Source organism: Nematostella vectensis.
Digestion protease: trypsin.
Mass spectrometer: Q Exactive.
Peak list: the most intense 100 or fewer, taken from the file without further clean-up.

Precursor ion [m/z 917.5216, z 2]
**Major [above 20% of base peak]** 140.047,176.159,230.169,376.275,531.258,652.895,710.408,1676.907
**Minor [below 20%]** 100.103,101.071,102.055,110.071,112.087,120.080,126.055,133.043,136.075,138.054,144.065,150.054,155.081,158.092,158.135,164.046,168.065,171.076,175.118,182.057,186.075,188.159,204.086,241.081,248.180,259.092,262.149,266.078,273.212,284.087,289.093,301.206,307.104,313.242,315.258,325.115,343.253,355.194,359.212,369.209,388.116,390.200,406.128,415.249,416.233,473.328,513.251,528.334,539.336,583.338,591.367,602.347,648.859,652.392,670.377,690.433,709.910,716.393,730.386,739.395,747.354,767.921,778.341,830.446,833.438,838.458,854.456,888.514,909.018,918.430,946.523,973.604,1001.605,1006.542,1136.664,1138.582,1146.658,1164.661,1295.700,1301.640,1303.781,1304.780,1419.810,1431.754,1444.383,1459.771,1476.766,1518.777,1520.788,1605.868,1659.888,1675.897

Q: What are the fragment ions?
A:
y1+ +K(tmt)	376.275
y2+ +Y	539.336
y3+ +M	670.377
y4+ +Y	833.438
y5+ +L	946.523
y6+ +K(tmt)	1303.781
y6++	652.392
y7++ +D	709.910
b1+ +(tmt)-A	301.206
b2+ +D	416.233
b3+ +D	531.258
b4+ +K(tmt)	888.514
b5+ +L	1001.605
b6+ +Y	1164.661
b7+ +M	1295.700
b3-H2O+	513.251
b6-H2O+	1146.658
a1+	273.212
a5+	973.604
a6+	1136.664
imm. Y	136.075
whole tag	230.169

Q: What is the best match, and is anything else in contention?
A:
1. (tmt)-ADDK(tmt)LYMYK(tmt) (confidence 99%)

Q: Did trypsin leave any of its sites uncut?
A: Cleavage was missed after K4, for a total of 1.

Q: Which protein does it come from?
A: Calreticulin (NEMVEDRAFT_v1g61368, A7RK57), residues 272 to 280.

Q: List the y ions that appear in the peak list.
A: y1, y2, y3, y4, y5, y6 and y7.

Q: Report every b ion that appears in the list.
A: b1, b2, b3, b4, b5, b6 and b7.